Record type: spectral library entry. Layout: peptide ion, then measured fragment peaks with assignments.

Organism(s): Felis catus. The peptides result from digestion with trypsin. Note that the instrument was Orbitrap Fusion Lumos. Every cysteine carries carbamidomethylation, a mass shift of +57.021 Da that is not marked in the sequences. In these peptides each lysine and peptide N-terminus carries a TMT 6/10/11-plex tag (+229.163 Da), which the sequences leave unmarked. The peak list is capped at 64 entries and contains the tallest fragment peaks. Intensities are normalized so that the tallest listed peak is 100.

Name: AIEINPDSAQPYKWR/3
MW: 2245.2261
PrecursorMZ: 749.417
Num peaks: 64
101.071 16 imm(Q)
110.071 15
120.080 21
169.097 20
175.119 34 y1
178.236 74
230.170 100 whole tag
282.107 13
301.207 26 b1
345.156 13
376.275 40
414.290 28 b2
481.273 13 y5-NH3^2+
489.790 37 y5^2+
504.335 19
515.338 13 a3
535.291 27
543.334 69 b3
554.968 15
557.644 13
566.973 21
568.312 13
577.369 23
606.673 12
609.370 23
616.008 26
632.853 98 y8^2+
653.365 15
656.416 40 b4
676.433 13
696.723 13
730.387 16 y10-NH3^2+
733.407 12
738.894 43 y10^2+
740.411 28
743.413 21 precursor-H2O^3+
743.741 33 precursor-NH3^3+
770.462 95 b5
787.398 15 y11-NH3^2+
795.916 16 y11^2+
836.461 25
852.462 21 y12^2+
859.407 22
867.470 14
916.981 13 y13^2+
923.504 26
943.526 13 b13^2+
961.544 37 y5-NH3
973.511 28 y14^2+
978.570 60 y5
980.547 21
982.538 31 b7
1036.048 19
1044.562 62
1046.060 65
1122.554 15
1264.688 15 y8
1321.642 17
1339.690 14
1341.706 29
1342.900 13
1343.708 18
1476.764 28 y10
1746.809 14
Estimated confidence: firm

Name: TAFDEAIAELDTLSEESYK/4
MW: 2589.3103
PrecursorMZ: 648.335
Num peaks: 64
102.055 14 imm(E)
110.071 4
120.080 7 imm(F)
136.075 14 imm(Y)
173.092 3 internal EA-CO
185.128 5 internal AI
189.086 5 internal DT-CO
197.128 3 internal TL-H2O
199.071 5 internal DT-H2O
201.086 12 internal EA
215.138 6 internal TL
217.081 12 internal DT
223.107 6
225.123 3
229.118 3 internal LD
230.169 11 whole tag
245.077 5 internal DE
259.092 3 internal EE
270.173 5 y2^2+
302.170 4 internal TLS
312.155 11 internal LDT-H2O
314.170 6 internal EAI
330.165 5 internal LDT
331.218 3 b1
375.272 3
376.275 60 y1
397.200 8
402.255 6 b2
423.187 3
429.199 3 internal DEAI
432.718 12
441.196 4
489.260 11
512.237 4
524.779 10
530.245 3
538.334 3
539.339 37 y2
549.323 13 b3
589.803 2
625.319 4
626.371 45 y3
638.319 3
664.350 34 b4
737.403 7 y4-H2O
755.413 21 y4
765.399 5 a5
792.389 3
793.392 57 b5
819.483 3
836.435 10 a6
846.418 4 b6-H2O
863.428 7
864.429 100 b6
884.456 14 y5
953.475 5 y6-H2O
971.487 30 y6
977.514 22 b7
1048.550 9 b8
1084.571 7 y7
1177.593 13 b9
1185.620 3 y8
1290.672 3 b10
1300.647 4 y9
Estimated confidence: firm

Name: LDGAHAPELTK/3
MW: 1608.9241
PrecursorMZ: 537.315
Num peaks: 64
110.071 47 imm(H)
141.102 2 internal AP-CO
169.096 2 internal AP
175.118 3
178.236 4
181.108 2 internal AH-CO
199.107 13 internal PE-CO
209.102 2 internal AH
227.102 22 internal PE
230.169 17 whole tag
298.139 3 internal APE
299.061 2
300.062 3
307.694 2
340.186 6 internal PEL
340.207 2
343.253 3 b1
347.704 2
348.204 40
362.202 80 b5^2+
376.275 26 y1
383.723 5
397.720 19 b6^2+
399.749 5 y5-H2O^2+
408.754 30 y5^2+
429.728 2
433.296 3
444.273 3 y6^2+
446.247 2 b7^2+
458.280 8 b2
476.322 2
477.322 39 y2
489.357 3
501.761 2 b8-H2O^2+
510.768 11 b8^2+
513.359 2
515.302 11 b3
519.336 3
546.381 2
558.344 20 a4
585.334 4
586.338 100 b4
590.406 49 y3
667.377 2
679.409 2
681.410 2
695.402 17 a5
701.436 7 y4-H2O
719.448 31 y4
723.397 44 b5
766.439 8 a6
767.452 2
780.481 2
794.433 25 b6
798.492 3 y5-H2O
815.498 2
816.500 95 y5
843.472 2
844.474 3
887.537 9 y6
916.513 5
917.562 4
918.525 4
919.587 2
Estimated confidence: firm

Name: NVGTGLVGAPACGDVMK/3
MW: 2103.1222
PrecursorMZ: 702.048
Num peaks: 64
102.055 7
110.071 21
120.081 10
133.043 12 imm(C(cam))
137.761 7
141.102 17 internal AP-CO
143.118 7
151.888 6
157.097 7 internal VG
169.097 15 internal AP
169.159 7
175.119 11
187.801 8
221.329 6
230.170 39 whole tag
279.376 7
292.174 9
329.128 11 internal PAC
333.086 18 internal CGD
344.213 10 b1
376.276 98 y1
383.024 8
386.231 12
417.737 8
443.280 16 b2
456.473 7
465.542 8
473.329 29
475.271 11
501.176 17 internal PACGD
505.319 20
507.317 66 y2
553.781 21 y8^2+
588.356 10
601.348 10 b4
606.386 28 y3
619.579 8
633.376 24
645.375 30
658.372 76 b5
670.333 9
670.396 41
670.891 94
680.722 8
721.412 24 y4
727.376 9
732.447 15
743.462 23 a6
758.461 23
771.456 100 b6
778.434 56 y5
861.483 18
870.522 27 b7
887.504 14
927.547 51 b8
938.463 45 y6
970.585 14 a9
990.550 12
998.583 64 b9
1001.543 20
1009.500 22 y7
1106.553 40 y8
1446.296 8
1842.755 9
Estimated confidence: firm

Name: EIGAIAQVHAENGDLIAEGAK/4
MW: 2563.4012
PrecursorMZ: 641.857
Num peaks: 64
102.055 1 imm(E)
110.071 7 imm(H)
120.081 3
136.076 2
157.133 1
171.112 1 internal IG
173.092 4 internal AE-CO
173.100 1
178.237 4
199.107 1
201.087 3 internal AE
209.103 1 internal HA
230.170 6 whole tag
231.030 1
250.869 1
258.109 1 internal AEG
338.146 1 internal HAE
359.213 3 b1
376.276 21 y1
392.741 2
447.313 9 y2
473.328 2
480.757 1
504.334 42 y3
529.314 1 b3
560.840 2
574.835 14 b9^2+
585.280 2
591.376 1
600.355 7 b4
610.354 9 b10^2+
615.367 3 y4-H2O
624.237 4
633.318 2
633.377 15 y4
660.877 2
674.875 11 b11^2+
686.402 2 y5-H2O
704.414 21 y5
713.439 8 b5
723.307 2
731.897 5 b12^2+
737.323 2
760.406 5 b13^2+
768.921 2
778.749 1
784.477 6 b6
785.341 1
808.914 3 b14-H2O^2+
809.407 11 b14-NH3^2+
817.920 100 b14^2+
852.454 1
853.026 1
860.465 7
865.949 3 b15-NH3^2+
874.462 50 b15^2+
902.498 2
912.534 9 b7
917.011 2
931.001 5 b16^2+
1011.602 15 b8
1121.686 1
1148.656 2 b9
1150.566 2
Estimated confidence: firm

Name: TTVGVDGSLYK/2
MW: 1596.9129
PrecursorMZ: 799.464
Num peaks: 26
100.465 11
115.702 11
133.373 12
134.020 13
136.076 13 imm(Y)
151.188 16
178.240 33
186.799 15
230.170 100 whole tag
244.524 16
331.218 18 b1
333.320 17
376.276 40 y1
432.265 27 b2
531.335 24 b3
570.124 17
588.355 18 b4
767.949 46
790.959 49
796.478 28 y5
797.480 46
803.454 20
912.507 23
1068.597 28
1217.725 21
1443.803 63
Estimated confidence: firm